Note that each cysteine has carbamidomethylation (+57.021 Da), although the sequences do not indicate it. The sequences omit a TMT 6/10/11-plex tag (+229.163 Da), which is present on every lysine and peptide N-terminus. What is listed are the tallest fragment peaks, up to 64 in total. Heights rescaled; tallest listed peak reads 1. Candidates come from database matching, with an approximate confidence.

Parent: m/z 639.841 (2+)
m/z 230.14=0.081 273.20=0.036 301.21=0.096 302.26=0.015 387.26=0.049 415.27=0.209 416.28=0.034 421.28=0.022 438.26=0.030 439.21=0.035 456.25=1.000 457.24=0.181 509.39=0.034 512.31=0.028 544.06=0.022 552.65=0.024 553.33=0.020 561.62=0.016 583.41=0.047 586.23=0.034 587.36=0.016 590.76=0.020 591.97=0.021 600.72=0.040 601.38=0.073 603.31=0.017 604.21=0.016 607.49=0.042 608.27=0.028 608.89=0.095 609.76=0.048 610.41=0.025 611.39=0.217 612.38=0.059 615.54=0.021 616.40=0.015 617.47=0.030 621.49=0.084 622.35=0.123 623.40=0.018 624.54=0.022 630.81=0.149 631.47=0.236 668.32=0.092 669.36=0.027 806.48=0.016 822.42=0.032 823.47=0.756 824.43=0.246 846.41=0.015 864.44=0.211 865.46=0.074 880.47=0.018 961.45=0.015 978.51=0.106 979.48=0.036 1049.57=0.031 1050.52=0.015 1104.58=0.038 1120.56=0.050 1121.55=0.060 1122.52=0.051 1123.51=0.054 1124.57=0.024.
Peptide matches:
1. ANPVPDGHSR: very high
Mods: only the fixed ones
Chemical formula: C51[13C]4H88N17[15N]O17
Monoisotopic mass: 1277.6679 Da
Intensity explained: 71%
Source protein: Endothelin-converting enzyme 1 (ECE1, P42892)
Taxon: Homo sapiens
Peak assignments:
  456.25 y(4)+
  668.32 y(6)+
  864.44 y(8)+
  978.51 y(9)+
  301.21 b(1)+
  415.27 b(2)+
  512.31 b(3)+
  611.39 b(4)+
  823.47 b(6)+
  880.47 b(7)+
  1104.58 b(9)+
  438.26 y(4)-H2O+
  439.21 y(4)-NH3+
  846.41 y(8)-H2O+
  806.48 b(6)-NH3+
  273.20 a(1)+
  387.26 a(2)+
  583.41 a(4)+
  630.81 precursor-H2O++
  416.28 b(2)+ 13C
  457.24 y(4)+ 13C
  612.38 b(4)+ 13C
  669.36 y(6)+ 13C
  824.43 b(6)+ 13C
  865.46 y(8)+ 13C
  979.48 y(9)+ 13C

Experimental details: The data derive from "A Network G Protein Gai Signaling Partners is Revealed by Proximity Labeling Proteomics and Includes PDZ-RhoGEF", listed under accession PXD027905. Sample: Homo sapiens. Protein digestion was performed with trypsin. Which instrument and fragmentation? Orbitrap Fusion and CID. Expect fragment mass errors of up to 0.5 m/z.